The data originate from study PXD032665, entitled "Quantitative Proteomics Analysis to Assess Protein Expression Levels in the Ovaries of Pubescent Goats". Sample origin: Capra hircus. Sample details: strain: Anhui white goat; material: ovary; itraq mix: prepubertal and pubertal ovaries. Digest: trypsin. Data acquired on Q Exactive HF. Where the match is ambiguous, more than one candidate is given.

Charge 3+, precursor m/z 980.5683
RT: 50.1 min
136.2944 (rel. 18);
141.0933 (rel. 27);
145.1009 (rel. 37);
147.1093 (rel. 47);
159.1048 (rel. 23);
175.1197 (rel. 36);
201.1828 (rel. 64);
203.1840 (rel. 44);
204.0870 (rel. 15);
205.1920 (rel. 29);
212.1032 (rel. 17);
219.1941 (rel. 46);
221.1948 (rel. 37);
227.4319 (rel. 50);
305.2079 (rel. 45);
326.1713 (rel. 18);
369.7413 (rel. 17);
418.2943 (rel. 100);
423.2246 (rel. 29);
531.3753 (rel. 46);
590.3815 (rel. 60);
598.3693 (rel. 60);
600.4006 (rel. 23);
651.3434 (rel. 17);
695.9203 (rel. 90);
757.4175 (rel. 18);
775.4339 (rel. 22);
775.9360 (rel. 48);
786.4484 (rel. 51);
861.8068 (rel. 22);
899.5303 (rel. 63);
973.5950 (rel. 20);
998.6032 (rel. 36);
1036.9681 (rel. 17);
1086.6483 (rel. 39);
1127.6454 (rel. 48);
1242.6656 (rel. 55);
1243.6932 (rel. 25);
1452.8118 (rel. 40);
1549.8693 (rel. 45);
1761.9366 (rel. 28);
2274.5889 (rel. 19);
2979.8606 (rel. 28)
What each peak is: y1 = 175.1197, y6 = 598.3693, y8 = 786.4484, y9 = 899.5303, y10 = 998.6032, y11 = 1127.6454, y12 = 1242.6656, y14 = 1452.8118, y15 = 1549.8693, y15^2+ = 775.4339, b1 = 418.2943, b2 = 531.3753, b5^2+ = 590.3815, b7^2+ = 695.9203, b3-H2O = 600.4006, internal PN = 212.1032, internal PID = 326.1713, internal PPID = 423.2246
Best hit: [iTRAQ8plex]-LLSK[iTRAQ8plex]EPNPPIDEVISTPGVVAR (firm)
Error: -4.2 ppm
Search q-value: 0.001
Observed mass: 2938.683 Da
Residues the ladder does not order: S3-E5, P6-N7, P9-I10, S15-T16, P17-A21